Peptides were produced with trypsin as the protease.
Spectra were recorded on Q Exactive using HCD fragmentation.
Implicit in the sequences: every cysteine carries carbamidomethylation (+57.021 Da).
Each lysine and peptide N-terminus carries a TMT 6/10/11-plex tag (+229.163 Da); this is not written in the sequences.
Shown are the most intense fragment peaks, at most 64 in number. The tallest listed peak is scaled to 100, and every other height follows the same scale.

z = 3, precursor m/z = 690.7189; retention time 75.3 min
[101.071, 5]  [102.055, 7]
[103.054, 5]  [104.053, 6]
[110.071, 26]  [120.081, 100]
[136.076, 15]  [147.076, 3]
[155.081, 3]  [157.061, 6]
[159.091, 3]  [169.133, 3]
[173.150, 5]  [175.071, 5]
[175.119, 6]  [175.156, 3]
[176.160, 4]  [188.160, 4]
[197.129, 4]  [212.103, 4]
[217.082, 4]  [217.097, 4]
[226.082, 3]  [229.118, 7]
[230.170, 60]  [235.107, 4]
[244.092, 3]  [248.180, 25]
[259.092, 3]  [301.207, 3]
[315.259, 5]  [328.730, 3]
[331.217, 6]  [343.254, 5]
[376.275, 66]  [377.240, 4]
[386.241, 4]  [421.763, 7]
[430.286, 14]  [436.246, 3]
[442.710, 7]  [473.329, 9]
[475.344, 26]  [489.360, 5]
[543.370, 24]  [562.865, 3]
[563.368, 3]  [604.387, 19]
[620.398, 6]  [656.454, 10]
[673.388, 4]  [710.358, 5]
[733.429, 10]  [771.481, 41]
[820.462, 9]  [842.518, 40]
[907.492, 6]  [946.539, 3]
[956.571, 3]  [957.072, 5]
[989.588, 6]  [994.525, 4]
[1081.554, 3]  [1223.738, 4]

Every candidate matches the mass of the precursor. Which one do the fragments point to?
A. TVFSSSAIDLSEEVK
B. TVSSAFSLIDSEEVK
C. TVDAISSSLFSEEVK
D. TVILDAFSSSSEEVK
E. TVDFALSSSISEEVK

D

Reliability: very strong
Fragment annotation:
376.275,y1
475.344,y2
604.387,y3
733.429,y4
820.462,y5
907.492,y6
994.525,y7
1081.554,y8
331.217,b1
430.286,b2
543.370,b3
656.454,b4
771.481,b5
842.518,b6
989.588,b7
147.076,int SS-CO
157.061,int SS-H2O
175.071,int SS
217.082,int SE
217.097,int FS-H2O
229.118,int LD
235.107,int FS
259.092,int EE
102.055,imm. E
120.081,imm. F
230.170,cleaved tag